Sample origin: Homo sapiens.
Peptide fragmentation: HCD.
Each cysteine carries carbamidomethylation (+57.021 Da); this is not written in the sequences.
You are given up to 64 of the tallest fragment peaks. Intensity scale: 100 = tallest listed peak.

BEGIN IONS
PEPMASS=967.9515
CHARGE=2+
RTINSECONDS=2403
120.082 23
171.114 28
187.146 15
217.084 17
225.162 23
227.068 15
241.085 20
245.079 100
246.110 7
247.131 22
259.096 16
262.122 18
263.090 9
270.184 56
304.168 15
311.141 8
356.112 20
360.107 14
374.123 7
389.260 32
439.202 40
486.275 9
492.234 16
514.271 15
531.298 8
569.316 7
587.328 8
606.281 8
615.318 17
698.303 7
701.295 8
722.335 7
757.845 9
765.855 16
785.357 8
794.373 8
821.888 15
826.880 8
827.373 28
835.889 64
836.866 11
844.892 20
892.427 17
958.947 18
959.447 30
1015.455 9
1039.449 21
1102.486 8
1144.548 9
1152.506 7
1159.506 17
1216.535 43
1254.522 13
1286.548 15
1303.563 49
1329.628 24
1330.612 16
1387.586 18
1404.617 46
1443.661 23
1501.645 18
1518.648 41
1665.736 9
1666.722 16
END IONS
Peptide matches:
#1 IGVFNTSGGSHSGQNSGTLN[Deamidated] (very high)
Molecular formula: C79H123N25O32 | Share of listed intensity explained: 59% | Bond coverage: 15 of 19 | Order taken from the database: I1-G2, H11-S12, G13-Q14, L19-N20
Fragment ions: 120.082 = imm(F), 171.114 = b2, 246.110 = internal-TSG, 247.131 = y2, 262.122 = internal-FN, 270.184 = b3, 304.168 = internal-GVF, 492.234 = y5, 514.271 = b5-NH3, 531.298 = b5, 606.281 = y6, 615.318 = b6-NH3, 722.335 = b15^2, 765.855 = b16^2, 785.357 = b17-H2O^2, 794.373 = b17^2, 835.889 = b18-H2O^2, 844.892 = b18^2, 892.427 = b19-H2O^2, 958.947 = precursor-H2O^2, 959.447 = precursor-NH3^2, 1015.455 = y10, 1102.486 = y11, 1144.548 = b12, 1159.506 = y12, 1216.535 = y13, 1286.548 = y14-NH3, 1303.563 = y14, 1329.628 = b14, 1387.586 = y15-NH3, 1404.617 = y15, 1443.661 = b15, 1501.645 = y16-NH3, 1518.648 = y16, 1665.736 = y17